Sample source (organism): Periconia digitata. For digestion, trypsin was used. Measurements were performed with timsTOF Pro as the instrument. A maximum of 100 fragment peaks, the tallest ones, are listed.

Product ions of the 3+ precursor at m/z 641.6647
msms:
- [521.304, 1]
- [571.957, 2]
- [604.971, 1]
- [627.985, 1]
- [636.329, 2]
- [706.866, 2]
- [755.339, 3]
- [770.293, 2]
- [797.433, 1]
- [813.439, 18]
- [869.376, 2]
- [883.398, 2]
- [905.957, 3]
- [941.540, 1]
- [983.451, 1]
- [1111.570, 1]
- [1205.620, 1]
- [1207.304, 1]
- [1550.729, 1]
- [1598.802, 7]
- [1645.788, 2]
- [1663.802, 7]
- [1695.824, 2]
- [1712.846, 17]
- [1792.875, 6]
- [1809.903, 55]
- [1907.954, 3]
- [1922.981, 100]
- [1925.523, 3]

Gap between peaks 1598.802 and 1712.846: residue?
The gap equals 114.044 and corresponds to asparagine (N), which has a residue mass of 114.043.

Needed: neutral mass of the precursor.
1921.972 Da. Working: subtract the proton mass 1.00728 from the m/z, then multiply by 3.

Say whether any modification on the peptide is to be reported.
None to report.

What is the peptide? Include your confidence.
LPNWENEVKPLNNDLK
Certainty: 99%
Could also be: none in contention

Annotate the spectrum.
706.87  y12++
813.44  y7
883.40  b7
941.54  y8
1598.80  y13
1645.79  b14-H2O
1663.80  b14
1695.82  y14-NH3
1712.85  y14
1792.88  y15-NH3
1809.90  y15
1922.98  prec

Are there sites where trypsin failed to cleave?
No, none.

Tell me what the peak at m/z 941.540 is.
m/z: 941.540 | Ion: y8 | Description: the last 8 residues (KPLNNDLK), charge 1+

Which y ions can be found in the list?
y7, y8, y12, y13, y14 and y15.